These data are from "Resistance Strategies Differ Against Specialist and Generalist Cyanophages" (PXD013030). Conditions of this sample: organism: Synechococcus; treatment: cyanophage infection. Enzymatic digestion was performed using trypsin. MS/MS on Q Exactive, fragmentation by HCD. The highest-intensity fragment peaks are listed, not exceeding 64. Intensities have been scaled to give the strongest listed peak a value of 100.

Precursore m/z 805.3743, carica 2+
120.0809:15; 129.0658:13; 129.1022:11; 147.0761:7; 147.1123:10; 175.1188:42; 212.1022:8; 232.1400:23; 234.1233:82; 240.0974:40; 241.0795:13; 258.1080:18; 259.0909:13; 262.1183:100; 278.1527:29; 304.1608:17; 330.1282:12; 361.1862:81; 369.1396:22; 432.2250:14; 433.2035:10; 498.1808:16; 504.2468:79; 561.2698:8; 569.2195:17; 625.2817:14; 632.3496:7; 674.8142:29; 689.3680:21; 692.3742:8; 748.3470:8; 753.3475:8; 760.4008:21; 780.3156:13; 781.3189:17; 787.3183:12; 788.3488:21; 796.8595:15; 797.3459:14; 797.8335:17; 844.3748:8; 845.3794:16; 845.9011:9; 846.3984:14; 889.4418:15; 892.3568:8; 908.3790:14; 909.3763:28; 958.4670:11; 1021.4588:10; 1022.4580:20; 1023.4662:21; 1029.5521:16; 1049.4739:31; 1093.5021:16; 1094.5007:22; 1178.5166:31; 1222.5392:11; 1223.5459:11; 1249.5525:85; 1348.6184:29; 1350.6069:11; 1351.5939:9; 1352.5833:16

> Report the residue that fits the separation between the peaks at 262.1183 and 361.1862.
That is a gap of 99.0679, so it matches valine (V) (residue mass 99.0684).

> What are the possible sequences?
NFVAEC[+57.0215]EAGKPEMK
Estimated probability: 99%

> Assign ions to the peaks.
262.12 b2 | 1249.55 y11 | 234.12 a2 | 361.19 b3 | 504.25 y4 | 1178.52 y10 | 1049.47 y9 | 674.81 y12^2 | 278.15 y2 | 1348.62 y12 | 760.40 y7 | 689.37 y6 | 889.44 y8 | 796.86 prec-17^2 | 120.08 immonium F | 625.28 y11^2 | 432.23 b4 | 129.07 internal-AG | 129.10 y1-18 | 147.11 y1 | 561.27 b5 | 748.35 y13^2 | 632.35 y5
Probably co-isolated: EQEEALQM[+15.9949]EAEER [z=2] - 175.12 y1 | 258.11 b2 | 304.16 y2 | 433.20 y3 | 780.32 y6 | 908.38 y7 | 1021.46 y8